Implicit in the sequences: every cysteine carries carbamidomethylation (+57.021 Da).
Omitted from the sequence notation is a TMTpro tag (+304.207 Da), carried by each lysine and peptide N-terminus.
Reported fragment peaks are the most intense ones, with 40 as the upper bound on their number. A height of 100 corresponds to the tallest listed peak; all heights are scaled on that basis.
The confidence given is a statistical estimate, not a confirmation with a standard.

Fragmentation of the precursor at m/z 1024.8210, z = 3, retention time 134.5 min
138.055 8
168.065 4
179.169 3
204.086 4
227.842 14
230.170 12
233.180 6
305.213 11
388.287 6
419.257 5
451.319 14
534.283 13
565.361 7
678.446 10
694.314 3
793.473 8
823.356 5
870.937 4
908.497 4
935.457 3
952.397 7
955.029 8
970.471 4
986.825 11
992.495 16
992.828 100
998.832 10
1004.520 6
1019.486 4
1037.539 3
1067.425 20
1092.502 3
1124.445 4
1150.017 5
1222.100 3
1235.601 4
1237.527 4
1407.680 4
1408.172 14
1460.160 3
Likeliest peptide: NDCEENGLAKES(+79.97)EDDLNK - 0.90
Elemental formula: C105[13C]21H206N27[15N]6O50PS; Precursor mass error: -5.4 ppm; Share of listed intensity explained: 27%; Backbone bonds with an ion: 11 of 17; Organism: Homo sapiens; Observed mass: 3071.441 Da
Fragment annotation: [(451.319, "y1"), (534.283, "b2"), (305.213, "tag ion"), (678.446, "y3"), (955.029, "y12-H3PO4(2+)"), (793.473, "y4"), (952.397, "b5"), (565.361, "y2"), (419.257, "b1"), (823.356, "b4"), (908.497, "y5"), (1235.601, "y8-H3PO4"), (694.314, "b3"), (1037.539, "y6")]

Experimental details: The sample analysed here came from Homo sapiens. Cell pellets lysed in guanidine HCl, reduced, alkylated, LysC/trypsin digested, TMTpro 18-plex labelled and pooled; TiO2 phosphopeptide enrichment with flow-through kept; high-pH reversed-phase fractionation; Orbitrap LC-MS/MS with HCD MS2. Sample details: method: TMTpro 18-plex, Orbitrap HCD MS2. Enzyme used for proteolysis: trypsin. Fragment ions were generated by HCD.